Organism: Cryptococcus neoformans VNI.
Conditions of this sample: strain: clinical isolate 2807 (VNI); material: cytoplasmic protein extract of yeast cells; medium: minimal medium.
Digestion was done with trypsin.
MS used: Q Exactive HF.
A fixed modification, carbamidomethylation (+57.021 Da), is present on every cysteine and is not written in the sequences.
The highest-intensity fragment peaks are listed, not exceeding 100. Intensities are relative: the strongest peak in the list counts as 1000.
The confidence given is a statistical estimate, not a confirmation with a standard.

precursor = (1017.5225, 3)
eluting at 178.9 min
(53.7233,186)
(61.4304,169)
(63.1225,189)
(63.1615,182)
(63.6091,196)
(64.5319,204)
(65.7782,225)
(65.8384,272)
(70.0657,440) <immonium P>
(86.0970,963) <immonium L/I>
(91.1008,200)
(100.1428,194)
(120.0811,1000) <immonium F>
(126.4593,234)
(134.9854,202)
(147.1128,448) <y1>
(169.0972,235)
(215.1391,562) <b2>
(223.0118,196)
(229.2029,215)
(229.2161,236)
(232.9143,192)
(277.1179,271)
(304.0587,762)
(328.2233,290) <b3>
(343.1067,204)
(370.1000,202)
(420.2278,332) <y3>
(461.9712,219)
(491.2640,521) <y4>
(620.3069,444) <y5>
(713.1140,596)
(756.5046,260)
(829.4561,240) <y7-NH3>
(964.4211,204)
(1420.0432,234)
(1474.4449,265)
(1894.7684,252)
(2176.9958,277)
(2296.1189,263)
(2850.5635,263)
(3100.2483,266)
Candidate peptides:
1. TILWNGPAGVFEFPAFAGGSNALLEACIK	0.60